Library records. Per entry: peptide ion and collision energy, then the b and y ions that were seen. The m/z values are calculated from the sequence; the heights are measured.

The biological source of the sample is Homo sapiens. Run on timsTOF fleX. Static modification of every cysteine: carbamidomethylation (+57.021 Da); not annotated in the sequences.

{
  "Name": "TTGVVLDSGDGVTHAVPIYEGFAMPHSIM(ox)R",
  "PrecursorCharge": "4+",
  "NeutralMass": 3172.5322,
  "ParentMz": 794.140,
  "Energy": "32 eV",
  "mass_to_charge": [330.17, 359.19, 378.69, 444.21, 458.26, 522.27, 571.34, 581.78, 659.33, 686.37, 705.85, 755.38, 756.38, 803.91, 832.90, 860.45, 887.42, 958.46, 1037.01, 1086.54, 1162.55, 1209.59, 1509.75, 1536.75],
  "intensity": [71, 492, 628, 678, 999, 378, 414, 264, 428, 507, 457, 428, 892, 757, 642, 428, 64, 235, 285, 143, 342, 457, 314, 64],
  "assignment": ["y5^2+", "b4", "y6^2+", "y7^2+", "b5", "y4", "b6", "y10^2+", "y5", "b7", "b15^2+", "b16^2+", "y6", "b17^2+", "y14^2+", "b18^2+", "y7", "y8", "y18^2+", "y19^2+", "y10", "b24^2+", "b16", "y29^2+"]
}

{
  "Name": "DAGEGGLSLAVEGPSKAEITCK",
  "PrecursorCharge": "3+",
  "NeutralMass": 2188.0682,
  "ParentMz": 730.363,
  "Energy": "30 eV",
  "mass_to_charge": [373.14, 487.18, 600.26, 695.36, 721.35, 795.41, 880.47, 908.98, 973.50, 1002.01],
  "intensity": [621, 524, 242, 650, 999, 475, 320, 834, 689, 592],
  "assignment": ["b4", "b6", "b7", "y13^2+", "y6", "y15^2+", "y17^2+", "y18^2+", "y19^2+", "y20^2+"]
}

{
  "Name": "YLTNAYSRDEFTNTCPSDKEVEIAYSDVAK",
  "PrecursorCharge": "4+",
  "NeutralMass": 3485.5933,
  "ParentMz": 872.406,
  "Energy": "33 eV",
  "mass_to_charge": [277.15, 317.22, 378.20, 492.25, 498.26, 519.28, 563.28, 607.28, 680.81, 682.34, 731.34, 753.38, 777.39, 788.36, 813.38, 825.91, 866.46, 905.93, 918.90, 956.45, 969.48, 995.50, 1013.48, 1084.51, 1094.57, 1137.53, 1197.02, 1311.08, 1367.62, 1403.14],
  "intensity": [755, 349, 991, 325, 690, 349, 471, 536, 569, 999, 569, 97, 536, 593, 333, 617, 641, 333, 292, 455, 463, 447, 593, 382, 422, 374, 479, 227, 406, 325],
  "assignment": ["b2", "y3", "b3", "b4", "y9^2+", "y5", "b5", "b10^2+", "b11^2+", "y6", "b12^2+", "y7", "y14^2+", "b13^2+", "b7", "y15^2+", "y8", "y16^2+", "b15^2+", "y17^2+", "b8", "y9", "y18^2+", "b9", "y10", "y20^2+", "b20^2+", "b22^2+", "b23^2+", "b24^2+"]
}

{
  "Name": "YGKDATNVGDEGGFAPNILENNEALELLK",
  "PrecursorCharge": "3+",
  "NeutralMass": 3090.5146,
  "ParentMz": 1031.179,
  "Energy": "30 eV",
  "mass_to_charge": [464.21, 502.32, 535.25, 847.38, 1082.00, 1279.14, 1482.65],
  "intensity": [743, 950, 634, 792, 999, 329, 402],
  "assignment": ["b4", "y4", "b5", "b17^2+", "b21^2+", "y24^2+", "b15"]
}

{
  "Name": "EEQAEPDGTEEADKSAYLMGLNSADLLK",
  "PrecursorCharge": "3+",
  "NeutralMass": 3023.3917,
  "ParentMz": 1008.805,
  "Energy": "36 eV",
  "mass_to_charge": [458.19, 488.31, 559.34, 587.23, 646.38, 760.42, 799.31, 808.83, 856.33, 873.50, 930.53, 982.42, 1034.52, 1061.57, 1174.65, 1219.59, 1269.05, 1284.11, 1319.63, 1337.71, 1383.11, 1439.65],
  "intensity": [636, 772, 209, 826, 663, 182, 100, 763, 772, 91, 844, 699, 999, 563, 454, 690, 245, 472, 336, 209, 436, 500],
  "assignment": ["b4", "y4", "y5", "b5", "y6", "y7", "b7", "b15^2+", "b8", "y8", "y9", "b18^2+", "y19^2+", "y10", "y11", "y23^2+", "b24^2+", "y24^2+", "y25^2+", "y12", "b26^2+", "b27^2+"]
}

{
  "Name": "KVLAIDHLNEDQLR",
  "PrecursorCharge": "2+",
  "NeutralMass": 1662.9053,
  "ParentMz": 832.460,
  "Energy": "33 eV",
  "mass_to_charge": [416.26, 525.38, 640.40, 774.37, 1024.52, 1139.54, 1323.67],
  "intensity": [835, 658, 126, 152, 771, 961, 999],
  "assignment": ["y3", "b5", "b6", "y6", "y8", "y9", "y11"]
}

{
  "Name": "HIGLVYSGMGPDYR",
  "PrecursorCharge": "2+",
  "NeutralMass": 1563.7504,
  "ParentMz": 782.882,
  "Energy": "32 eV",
  "mass_to_charge": [251.15, 308.17, 338.18, 421.26, 520.32, 607.28, 683.39, 770.42, 795.35, 827.44, 882.38, 1045.44, 1144.51, 1227.58, 1314.61],
  "intensity": [888, 589, 683, 811, 563, 495, 401, 213, 999, 401, 495, 478, 555, 94, 324],
  "assignment": ["b2", "b3", "y2", "b4", "b5", "y5", "b6", "b7", "y7", "b8", "y8", "y9", "y10", "b12", "y12"]
}

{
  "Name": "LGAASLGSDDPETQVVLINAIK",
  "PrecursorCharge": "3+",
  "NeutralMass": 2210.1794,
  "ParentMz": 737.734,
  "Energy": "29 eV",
  "mass_to_charge": [400.22, 445.28, 499.32, 513.30, 549.85, 558.36, 570.32, 671.45, 770.51, 849.95, 869.58, 887.41, 997.64, 1113.51],
  "intensity": [643, 655, 907, 551, 988, 907, 505, 505, 597, 999, 459, 448, 528, 103],
  "assignment": ["b5", "y4", "y9^2+", "b6", "y10^2+", "y5", "b7", "y6", "y7", "y16^2+", "y8", "b10", "y9", "b12"]
}

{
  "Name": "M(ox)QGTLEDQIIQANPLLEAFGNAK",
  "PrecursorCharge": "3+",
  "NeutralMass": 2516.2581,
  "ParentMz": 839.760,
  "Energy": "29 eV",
  "mass_to_charge": [332.19, 389.21, 530.30, 536.28, 587.32, 607.32, 736.36, 849.45, 962.53, 1059.58, 1173.63],
  "intensity": [528, 537, 999, 820, 867, 782, 490, 396, 226, 415, 405],
  "assignment": ["y3", "y4", "y10^2+", "y5", "y11^2+", "y6", "y7", "y8", "y9", "y10", "y11"]
}

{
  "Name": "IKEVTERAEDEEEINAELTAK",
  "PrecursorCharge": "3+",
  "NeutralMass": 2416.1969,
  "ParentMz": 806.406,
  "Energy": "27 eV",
  "mass_to_charge": [371.23, 470.30, 650.82, 715.34, 746.40, 836.41, 859.42, 859.49, 927.53, 974.46, 993.47, 1023.99, 1361.64, 1429.68],
  "intensity": [447, 999, 187, 601, 788, 520, 779, 325, 268, 463, 390, 552, 382, 585],
  "assignment": ["b3", "b4", "b11^2+", "b12^2+", "y7", "b14^2+", "y15^2+", "y8", "b8", "y17^2+", "b17^2+", "y18^2+", "y12", "b12"]
}

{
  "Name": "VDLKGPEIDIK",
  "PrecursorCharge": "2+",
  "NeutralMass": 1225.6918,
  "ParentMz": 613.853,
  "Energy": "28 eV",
  "mass_to_charge": [260.20, 456.28, 513.30, 617.35, 714.40, 771.42, 852.48, 899.52, 967.51, 1012.60, 1080.59],
  "intensity": [999, 243, 427, 329, 289, 579, 335, 361, 552, 197, 500],
  "assignment": ["y2", "b4", "b5", "y5", "y6", "y7", "b8", "y8", "b9", "y9", "b10"]
}